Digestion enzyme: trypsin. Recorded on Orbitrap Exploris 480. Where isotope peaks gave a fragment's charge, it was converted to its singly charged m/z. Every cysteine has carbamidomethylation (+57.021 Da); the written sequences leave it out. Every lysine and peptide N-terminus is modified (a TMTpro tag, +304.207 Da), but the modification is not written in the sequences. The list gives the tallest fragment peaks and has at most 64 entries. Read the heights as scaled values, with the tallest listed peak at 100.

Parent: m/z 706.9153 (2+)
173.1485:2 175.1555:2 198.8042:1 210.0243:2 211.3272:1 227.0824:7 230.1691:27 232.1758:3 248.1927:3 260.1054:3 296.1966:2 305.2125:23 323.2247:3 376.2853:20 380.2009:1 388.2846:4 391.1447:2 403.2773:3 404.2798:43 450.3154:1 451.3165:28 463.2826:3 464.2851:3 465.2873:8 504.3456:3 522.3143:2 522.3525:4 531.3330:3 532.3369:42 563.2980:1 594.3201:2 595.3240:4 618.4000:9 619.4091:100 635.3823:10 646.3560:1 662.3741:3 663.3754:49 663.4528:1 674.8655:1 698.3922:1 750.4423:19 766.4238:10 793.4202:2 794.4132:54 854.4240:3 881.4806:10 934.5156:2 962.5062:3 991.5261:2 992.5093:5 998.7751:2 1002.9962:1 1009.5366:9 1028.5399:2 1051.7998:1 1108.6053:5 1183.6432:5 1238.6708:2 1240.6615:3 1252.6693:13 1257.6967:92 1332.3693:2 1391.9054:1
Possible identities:
#1 VQMMPAK (confident, 99%)
PTMs: only the fixed ones | Theoretical neutral mass: 1411.8177 Da | Precursor error: -1.1 ppm | Matched intensity: 65% | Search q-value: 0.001 | Neutral mass: 1411.816 Da
Interpreted peaks: y3 = 619.41 | b4 = 794.41 | b3 = 663.38 | b1 = 404.28 | b2 = 532.34 | y1 = 451.32 | intact tag = 305.21 | a1 = 376.29 | y4 = 750.44 | y5 = 881.48 | a4 = 766.42 | a3 = 635.38 | y6 = 1009.54 | y6-NH3 = 992.51 | y2 = 522.35 | b6 = 962.51 | QM internal = 260.11 | a2 = 504.35 | QMM internal = 391.14 | a6 = 934.52 | b3-NH3 = 646.36 | p-NH3++ = 698.39